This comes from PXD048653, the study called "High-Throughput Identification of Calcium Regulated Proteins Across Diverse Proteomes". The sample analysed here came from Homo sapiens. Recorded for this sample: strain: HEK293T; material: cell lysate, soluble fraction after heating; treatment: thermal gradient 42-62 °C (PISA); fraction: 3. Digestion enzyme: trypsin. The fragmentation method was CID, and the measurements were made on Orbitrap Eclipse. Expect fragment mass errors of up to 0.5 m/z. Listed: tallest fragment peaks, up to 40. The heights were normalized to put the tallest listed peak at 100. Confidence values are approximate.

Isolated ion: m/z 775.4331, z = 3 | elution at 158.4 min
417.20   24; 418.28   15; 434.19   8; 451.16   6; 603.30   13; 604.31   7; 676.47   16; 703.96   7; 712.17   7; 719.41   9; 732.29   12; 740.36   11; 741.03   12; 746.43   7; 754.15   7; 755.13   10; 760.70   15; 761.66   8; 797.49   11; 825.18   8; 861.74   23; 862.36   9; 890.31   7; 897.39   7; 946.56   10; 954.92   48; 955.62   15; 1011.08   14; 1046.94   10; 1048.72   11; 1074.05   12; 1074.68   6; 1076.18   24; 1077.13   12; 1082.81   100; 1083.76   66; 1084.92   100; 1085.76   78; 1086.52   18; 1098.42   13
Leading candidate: (+304.21)-ELEELK(+304.21)EIEADLER
How sure: very strong
Other possibilities: none found
Mods: a TMTpro tag on the N-terminus and a TMTpro tag on K6
Chemical formula: C89[13C]14H172N20[15N]4O35
Calculated monoisotopic mass: 2323.2768 Da
Error: +0.3 ppm
Taxon: Homo sapiens
Neutral mass: 2323.277 Da
Residues the ladder does not order: L2-E3, K6-E7, E13-R14
Annotation:
| m/z | ion |
|---|---|
| 417.20 | y3 |
| 434.19 | b1 |
| 603.30 | y5 |
| 604.31 | y5 M+1 |
| 676.47 | b3 |
| 703.96 | y9²⁺ |
| 732.29 | y6 |
| 740.36 | b7²⁺ |
| 760.70 | y10²⁺ |
| 825.18 | y11²⁺ |
| 861.74 | b9²⁺ |
| 897.39 | b10²⁺ |
| 954.92 | b11²⁺ |
| 1011.08 | b12²⁺ |